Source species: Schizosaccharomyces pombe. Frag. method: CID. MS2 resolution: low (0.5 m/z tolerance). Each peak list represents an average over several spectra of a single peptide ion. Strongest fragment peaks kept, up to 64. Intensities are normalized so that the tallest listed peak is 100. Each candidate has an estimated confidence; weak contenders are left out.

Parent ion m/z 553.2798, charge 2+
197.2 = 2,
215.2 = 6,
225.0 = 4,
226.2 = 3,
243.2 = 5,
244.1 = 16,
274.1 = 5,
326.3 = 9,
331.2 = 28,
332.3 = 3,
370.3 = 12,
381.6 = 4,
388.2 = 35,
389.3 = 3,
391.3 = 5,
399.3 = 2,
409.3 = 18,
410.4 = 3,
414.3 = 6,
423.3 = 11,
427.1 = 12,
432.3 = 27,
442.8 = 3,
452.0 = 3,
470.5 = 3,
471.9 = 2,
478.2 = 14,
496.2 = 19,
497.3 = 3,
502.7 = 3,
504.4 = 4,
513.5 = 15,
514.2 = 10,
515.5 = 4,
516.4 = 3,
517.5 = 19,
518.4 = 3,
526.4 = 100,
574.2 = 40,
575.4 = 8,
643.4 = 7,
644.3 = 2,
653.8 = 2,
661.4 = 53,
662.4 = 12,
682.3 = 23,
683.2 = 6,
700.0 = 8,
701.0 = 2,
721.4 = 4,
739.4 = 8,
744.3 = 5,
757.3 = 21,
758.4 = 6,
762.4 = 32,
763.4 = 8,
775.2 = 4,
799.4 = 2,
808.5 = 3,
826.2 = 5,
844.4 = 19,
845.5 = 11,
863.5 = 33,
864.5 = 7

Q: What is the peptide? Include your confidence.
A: EITTSWGSPK, 0.99

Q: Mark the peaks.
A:
y_2 +PK: 244.1
y_3 +S: 331.2
y_4 +G: 388.2
y_5 +W: 574.2
y_6 +S: 661.4
y_7 +T: 762.4
y_8 +T: 863.5
y_8^2+: 432.3
b_2 +EI: 243.2
y_4-18: 370.3
y_6-18: 643.4
y_7-18: 744.3
b_2-18: 225.0
b_3-18: 326.3
b_4-18: 427.1
b_5-18: 514.2
b_7-18: 757.3
b_8-18: 844.4
a_2: 215.2
y_4 isotope: 389.3
y_6 isotope: 662.4
b_7-18 isotope: 758.4
y_7 isotope: 763.4
b_8-18 isotope: 845.5
y_8 isotope: 864.5